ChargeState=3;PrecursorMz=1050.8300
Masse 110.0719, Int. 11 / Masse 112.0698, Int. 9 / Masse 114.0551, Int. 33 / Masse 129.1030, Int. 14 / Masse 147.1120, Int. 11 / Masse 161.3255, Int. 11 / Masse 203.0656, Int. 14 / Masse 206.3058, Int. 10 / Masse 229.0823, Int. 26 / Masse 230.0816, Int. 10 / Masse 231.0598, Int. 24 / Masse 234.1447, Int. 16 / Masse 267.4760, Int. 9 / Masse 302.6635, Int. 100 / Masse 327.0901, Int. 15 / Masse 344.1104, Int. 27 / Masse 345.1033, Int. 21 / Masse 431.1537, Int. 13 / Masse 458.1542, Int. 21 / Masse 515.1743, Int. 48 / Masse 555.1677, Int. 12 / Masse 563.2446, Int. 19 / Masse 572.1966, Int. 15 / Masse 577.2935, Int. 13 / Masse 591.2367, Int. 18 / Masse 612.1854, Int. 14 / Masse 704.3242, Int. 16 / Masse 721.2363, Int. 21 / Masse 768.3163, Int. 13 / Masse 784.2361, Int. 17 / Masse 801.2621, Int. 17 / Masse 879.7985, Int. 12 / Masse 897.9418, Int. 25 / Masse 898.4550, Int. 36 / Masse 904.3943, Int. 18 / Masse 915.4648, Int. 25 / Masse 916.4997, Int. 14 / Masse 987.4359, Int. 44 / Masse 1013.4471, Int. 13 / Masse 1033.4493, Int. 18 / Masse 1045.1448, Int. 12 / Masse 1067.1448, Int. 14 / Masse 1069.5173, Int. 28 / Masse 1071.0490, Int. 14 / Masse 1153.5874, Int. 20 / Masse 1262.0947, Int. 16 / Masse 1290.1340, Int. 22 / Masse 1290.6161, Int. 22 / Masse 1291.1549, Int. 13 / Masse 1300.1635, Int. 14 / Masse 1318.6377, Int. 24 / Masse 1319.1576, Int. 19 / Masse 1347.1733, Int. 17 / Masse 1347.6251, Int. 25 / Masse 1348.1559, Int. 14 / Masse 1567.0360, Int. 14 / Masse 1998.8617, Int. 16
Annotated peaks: [(147.1120, "y1"), (234.1447, "y2"), (1153.5874, "y10"), (577.2935, "y10++"), (897.9418, "y16++"), (1069.5173, "y19++"), (1290.1340, "y24++"), (1318.6377, "y25++"), (1347.1733, "y26++"), (114.0551, "b1"), (229.0823, "b2"), (344.1104, "b3"), (458.1542, "b4"), (515.1743, "b5"), (572.1966, "b6"), (801.2621, "b9"), (129.1030, "y1-H2O"), (898.4550, "y8-NH3"), (555.1677, "b6-NH3"), (612.1854, "b7-NH3"), (784.2361, "b9-NH3"), (1045.1448, "precursor-NH3+++"), (203.0656, "DD-CO internal"), (231.0598, "DD internal"), (345.1033, "DDN internal"), (110.0719, "immonium H")]
Potential peptides: {"(+42.01)-ADDNGGGGDLVVEDVRAEADTHPREEGLSK": "probable"}
Chemical formula: C128H204N40O53; Monoisotopic mass: 3149.4497 Da; Precursor error: +5.8 ppm; Explained intensity: 48%; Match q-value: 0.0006; Observed mass: 3149.468 Da

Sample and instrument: The sample was prepared from Brachypodium distachyon. Experimental condition: material: leaf; health: healthy; extract: co-immunoprecipitation eluate, in-gel trypsin digest. Peptides were produced with trypsin as the protease. Instrument = Q Exactive HF; fragmentation = HCD.